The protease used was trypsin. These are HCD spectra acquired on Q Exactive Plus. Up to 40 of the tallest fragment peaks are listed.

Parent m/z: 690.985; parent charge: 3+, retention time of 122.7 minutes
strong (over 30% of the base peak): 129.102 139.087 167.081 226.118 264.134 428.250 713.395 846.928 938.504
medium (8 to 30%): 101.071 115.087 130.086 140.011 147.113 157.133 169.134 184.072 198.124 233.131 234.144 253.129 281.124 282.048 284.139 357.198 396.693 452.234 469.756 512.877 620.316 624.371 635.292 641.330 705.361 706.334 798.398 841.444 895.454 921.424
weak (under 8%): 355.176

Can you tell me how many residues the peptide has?
A total of 19 residues.

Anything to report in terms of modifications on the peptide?
Yes. Reportable: phosphorylation on S3.

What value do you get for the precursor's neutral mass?
The neutral mass is 2069.933 Da, from (m/z − 1.00728) × 3.

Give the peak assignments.
147.113: y1
234.144: y2
713.395: y6
357.198: y6^2+
841.444: y7
938.504: y8
469.756: y8^2+
705.361: y13^2+
798.398: y14^2+
846.928: y15^2+
895.454: y16^2+
282.048: b3
129.102: y1-18
130.086: y1-17
184.072: b3-98
281.124: b4-98
635.292: b7-98
706.334: b8-98
198.124: internal QP-28
226.118: internal QP
284.139: internal PW
355.176: internal PWA
101.071: Imm-Q

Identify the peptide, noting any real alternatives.
GGS(ph)PPWAANSQPQPPRESK
Match confidence: 99%
Next best: none

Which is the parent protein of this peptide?
Myosin light chain kinase, smooth muscle (MYLK, Q15746), residues 303 to 321.

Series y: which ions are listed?
y1, y2, y6, y7, y8, y13, y14, y15 and y16.

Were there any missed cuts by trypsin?
Yes; the enzyme missed 1, after R16.

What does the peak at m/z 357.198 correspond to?
The peak at m/z 357.198 comes from y6^2+, that is, the last 6 residues (PPRESK), charge 2+.